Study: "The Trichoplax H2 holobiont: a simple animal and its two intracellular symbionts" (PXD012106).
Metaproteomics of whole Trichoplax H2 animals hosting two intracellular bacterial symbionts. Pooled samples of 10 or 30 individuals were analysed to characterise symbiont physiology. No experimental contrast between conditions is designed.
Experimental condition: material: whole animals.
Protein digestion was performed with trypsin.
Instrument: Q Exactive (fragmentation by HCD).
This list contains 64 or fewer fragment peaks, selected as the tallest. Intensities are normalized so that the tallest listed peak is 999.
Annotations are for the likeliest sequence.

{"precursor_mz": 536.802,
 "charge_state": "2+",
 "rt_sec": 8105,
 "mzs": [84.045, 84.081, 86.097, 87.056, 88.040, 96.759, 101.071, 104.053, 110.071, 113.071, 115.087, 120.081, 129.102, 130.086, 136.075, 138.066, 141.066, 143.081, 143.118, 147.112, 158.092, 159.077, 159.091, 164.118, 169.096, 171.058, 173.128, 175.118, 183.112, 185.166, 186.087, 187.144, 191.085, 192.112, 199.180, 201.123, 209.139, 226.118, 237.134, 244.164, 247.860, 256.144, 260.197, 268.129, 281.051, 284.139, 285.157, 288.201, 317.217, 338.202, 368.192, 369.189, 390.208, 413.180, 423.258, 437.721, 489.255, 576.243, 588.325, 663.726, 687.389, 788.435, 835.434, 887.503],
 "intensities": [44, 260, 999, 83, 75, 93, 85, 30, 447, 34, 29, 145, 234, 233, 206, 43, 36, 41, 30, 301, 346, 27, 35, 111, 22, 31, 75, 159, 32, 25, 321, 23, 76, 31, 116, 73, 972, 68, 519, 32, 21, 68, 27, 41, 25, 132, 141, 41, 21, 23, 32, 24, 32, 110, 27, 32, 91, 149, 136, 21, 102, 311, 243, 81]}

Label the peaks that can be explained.
84.05 is imm Q-NH3 | 87.06 is a1 | 101.07 is imm Q | 158.09 is a2 | 159.09 is imm W | 175.12 is y1 | 186.09 is b2 | 268.13 is b3-NH3 | 285.16 is b3 | 368.19 is b4-H2O | 489.26 is y3 | 588.33 is y4 | 687.39 is y5 | 788.44 is y6 | 887.50 is y7

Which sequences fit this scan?
NAVTVVWQR
Confidence: 0.90

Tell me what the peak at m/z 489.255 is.
It is y3 at m/z 489.255: the last 3 residues (WQR), charge 1+.

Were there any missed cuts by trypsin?
No, none.

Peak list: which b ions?
b2 and b3.